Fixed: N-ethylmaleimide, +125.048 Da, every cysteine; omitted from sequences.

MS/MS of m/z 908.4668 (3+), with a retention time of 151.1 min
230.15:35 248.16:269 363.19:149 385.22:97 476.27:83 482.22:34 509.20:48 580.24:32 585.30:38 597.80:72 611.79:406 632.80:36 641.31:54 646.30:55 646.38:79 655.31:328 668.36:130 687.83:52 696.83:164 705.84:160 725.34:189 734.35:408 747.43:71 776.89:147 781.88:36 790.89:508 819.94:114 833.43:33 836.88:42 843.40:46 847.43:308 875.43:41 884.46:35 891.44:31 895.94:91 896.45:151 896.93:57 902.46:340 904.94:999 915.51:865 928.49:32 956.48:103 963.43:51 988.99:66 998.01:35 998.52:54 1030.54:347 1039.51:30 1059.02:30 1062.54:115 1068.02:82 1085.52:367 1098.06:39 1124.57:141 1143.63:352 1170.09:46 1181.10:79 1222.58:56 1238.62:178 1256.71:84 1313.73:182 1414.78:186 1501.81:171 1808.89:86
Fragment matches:
248.16,y2 +TK
363.19,y3 +D
476.27,y4 +I
646.38,y6 +GL
747.43,y7 +T
915.51,y9 +PA
1030.54,y10 +D
1143.63,y11 +L
1256.71,y12 +I
1313.73,y13 +G
1414.78,y14 +T
1501.81,y15 +S
819.94,y16++ +H
884.46,y17++ +E
1170.09,y23++
385.22,b3 +RID
585.30,b5 +AE
843.40,b8 +NGS
956.48,b9 +I
1085.52,b10 +E
1222.58,b11 +H
611.79,b11++
655.31,b12++ +S
705.84,b13++ +T
734.35,b14++ +G
790.89,b15++ +I
847.43,b16++ +L
1808.89,b17 +D
904.94,b17++
988.99,b19++ +PA
1039.51,b20++ +T
1068.02,b21++ +G
1124.57,b22++ +L
1181.10,b23++ +I
1238.62,b24++ +D
230.15,y2-H2O
646.30,b12-H2O++
696.83,b13-H2O++
725.34,b14-H2O++
781.88,b15-H2O++
895.94,b17-H2O++
1059.02,b21-H2O++
928.49,a9
902.46,precursor-H2O+++
Proposed peptide: RIDAENGSIEHSTGILDPATGLIDTK, confident
Modified residues: none | Molecular formula: C115H191N33O43 | Theoretical neutral mass: 2722.3774 Da | Precursor error: +0.4 ppm | From protein: Protein 4.1 homolog (cora, Q9V8R9) | Residues: 797-822 | Taxon: Drosophila melanogaster | Neutral mass: 2722.379 Da | Order not shown by the fragments: R1-D3, A4-E5, N6-S8, P18-A19, T25-K26

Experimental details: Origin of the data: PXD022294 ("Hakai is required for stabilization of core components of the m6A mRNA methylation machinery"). The sample analysed here came from Drosophila melanogaster. Experimental condition: strain: S2R+; material: cells; genotype: control knockdown (lacZ dsRNA). The peptides result from digestion with trypsin. Instrument and fragmentation method: Q Exactive Plus, HCD.